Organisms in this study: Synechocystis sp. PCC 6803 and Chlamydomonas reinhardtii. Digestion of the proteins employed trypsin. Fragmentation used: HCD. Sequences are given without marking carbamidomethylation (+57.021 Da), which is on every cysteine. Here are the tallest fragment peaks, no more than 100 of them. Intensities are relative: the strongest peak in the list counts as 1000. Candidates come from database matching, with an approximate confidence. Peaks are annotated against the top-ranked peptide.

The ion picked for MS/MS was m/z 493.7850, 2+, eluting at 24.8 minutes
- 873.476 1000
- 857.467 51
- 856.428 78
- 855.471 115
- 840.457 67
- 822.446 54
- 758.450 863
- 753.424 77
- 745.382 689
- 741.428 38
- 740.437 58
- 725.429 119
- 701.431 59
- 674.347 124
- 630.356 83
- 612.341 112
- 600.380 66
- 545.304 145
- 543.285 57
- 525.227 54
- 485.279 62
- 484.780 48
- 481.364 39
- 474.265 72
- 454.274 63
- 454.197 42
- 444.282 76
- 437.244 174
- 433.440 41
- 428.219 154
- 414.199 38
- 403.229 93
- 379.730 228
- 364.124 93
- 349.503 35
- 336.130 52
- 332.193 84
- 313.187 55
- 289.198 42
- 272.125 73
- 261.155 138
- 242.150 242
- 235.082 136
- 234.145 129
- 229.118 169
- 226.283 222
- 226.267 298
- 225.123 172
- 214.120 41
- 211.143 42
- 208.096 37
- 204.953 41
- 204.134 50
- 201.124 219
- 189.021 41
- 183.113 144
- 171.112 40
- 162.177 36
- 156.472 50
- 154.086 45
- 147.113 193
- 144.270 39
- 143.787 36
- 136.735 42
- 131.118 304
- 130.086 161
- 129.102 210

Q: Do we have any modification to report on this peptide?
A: Negative.

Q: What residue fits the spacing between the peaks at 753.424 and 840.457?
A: The residue matching the gap of 87.033 is serine (S), residue mass 87.032.

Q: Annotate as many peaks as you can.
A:
- 873.476: y8
- 758.450: y7
- 379.730: y7++
- 201.124: a2
- 129.102: y1-H2O
- 147.113: y1
- 437.244: y8++
- 229.118: b2
- 130.086: y1-NH3
- 234.145: y2
- 725.429: a7
- 855.471: y8-H2O
- 753.424: b7
- 444.282: y4
- 840.457: b8
- 600.380: y5
- 454.274: RPLS internal
- 701.431: y6
- 740.437: y7-H2O
- 543.285: b5
- 822.446: b8-H2O
- 484.780: prec-H2O++
- 211.143: PL internal
- 741.428: y7-NH3

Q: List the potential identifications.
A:
- LDGTRPLSK: 99%

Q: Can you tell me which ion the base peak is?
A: The peak at m/z 873.476 comes from y8, that is, the last 8 residues (DGTRPLSK), charge 1+.

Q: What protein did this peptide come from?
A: Small ribosomal subunit protein uS17c (CHLRE_02g118950v5, A8JGS2, Chlamydomonas reinhardtii), residues 83 to 91.

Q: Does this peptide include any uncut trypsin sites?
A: Zero.